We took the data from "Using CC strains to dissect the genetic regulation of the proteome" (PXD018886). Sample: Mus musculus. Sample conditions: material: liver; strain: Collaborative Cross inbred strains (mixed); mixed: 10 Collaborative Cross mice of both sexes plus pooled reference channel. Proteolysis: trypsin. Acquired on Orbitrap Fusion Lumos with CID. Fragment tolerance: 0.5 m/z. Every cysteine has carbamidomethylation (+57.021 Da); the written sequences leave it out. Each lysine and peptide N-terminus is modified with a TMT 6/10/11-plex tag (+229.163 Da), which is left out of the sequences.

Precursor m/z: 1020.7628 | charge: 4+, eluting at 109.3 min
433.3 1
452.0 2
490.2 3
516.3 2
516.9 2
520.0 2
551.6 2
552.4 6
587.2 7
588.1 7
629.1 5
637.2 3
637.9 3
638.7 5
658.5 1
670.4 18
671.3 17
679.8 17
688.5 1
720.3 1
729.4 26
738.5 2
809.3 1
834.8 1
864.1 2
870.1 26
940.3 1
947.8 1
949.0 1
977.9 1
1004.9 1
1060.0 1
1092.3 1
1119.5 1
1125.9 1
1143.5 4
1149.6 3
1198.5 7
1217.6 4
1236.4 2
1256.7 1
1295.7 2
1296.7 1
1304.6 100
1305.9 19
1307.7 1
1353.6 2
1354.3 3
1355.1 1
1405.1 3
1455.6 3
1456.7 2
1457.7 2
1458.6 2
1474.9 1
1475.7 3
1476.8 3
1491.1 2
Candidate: M[Oxidation]LHFQEAATTVPPMCLLPNSHYEQVMTAFGGK
Certainty: confident
Other possibilities: none in contention
Molecular formula: C176[13C]8H285N43[15N]2O51S4
Theoretical neutral mass: 4079.0183 Da
Precursor mass error: +0.9 ppm
Explained intensity: 10%
Bonds covered: 4 of 31
Organism: Mus musculus
Observed mass: 4079.022 Da
Annotated peaks: 670.4 (y16^3) | 587.2 (b8^2) | 1149.6 (y9-18) | 637.9 (b9^2) | 637.2 (y4)